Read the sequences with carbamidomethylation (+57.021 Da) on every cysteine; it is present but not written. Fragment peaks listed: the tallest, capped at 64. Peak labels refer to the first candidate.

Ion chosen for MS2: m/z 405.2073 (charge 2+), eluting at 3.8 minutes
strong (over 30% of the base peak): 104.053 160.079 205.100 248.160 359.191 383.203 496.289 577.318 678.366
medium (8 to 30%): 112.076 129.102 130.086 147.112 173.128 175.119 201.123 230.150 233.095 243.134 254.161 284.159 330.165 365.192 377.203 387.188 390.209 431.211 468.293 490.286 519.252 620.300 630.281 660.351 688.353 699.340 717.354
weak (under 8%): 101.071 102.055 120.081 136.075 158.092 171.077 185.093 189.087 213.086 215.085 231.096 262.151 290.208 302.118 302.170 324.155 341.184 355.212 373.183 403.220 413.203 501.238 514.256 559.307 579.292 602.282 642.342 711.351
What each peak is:
y1 +K: 147.112
y2 +T: 248.160
y3 +E: 377.203
y4 +L: 490.286
y5 +S: 577.318
y6 +T: 678.366
b2 +MT: 233.095
y1-H2O: 129.102
y1-NH3: 130.086
y2-H2O: 230.150
y3-H2O: 359.191
y5-H2O: 559.307
y6-H2O: 660.351
b2-H2O: 215.085
b3-H2O: 302.118
a2: 205.100
int. TS-H2O: 171.077
int. SL-CO: 173.128
int. TS: 189.087
int. SL: 201.123
int. ET-H2O: 213.086
int. ET: 231.096
int. LE: 243.134
int. TSL-H2O: 284.159
int. TSL: 302.170
int. SLE: 330.165
int. TSLE: 431.211
imm. E: 102.055
imm. M: 104.053
Interpretation: MTSLETK (prob. 99%)
Elemental formula: C33H60N8O13S
Backbone bonds with an ion: 6 of 6
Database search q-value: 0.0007
Neutral mass: 808.400 Da

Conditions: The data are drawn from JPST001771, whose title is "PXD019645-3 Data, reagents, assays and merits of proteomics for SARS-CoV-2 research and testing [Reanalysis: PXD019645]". Sample conditions: material: cells. The digesting enzyme was trypsin. Which instrument? Orbitrap Fusion Lumos.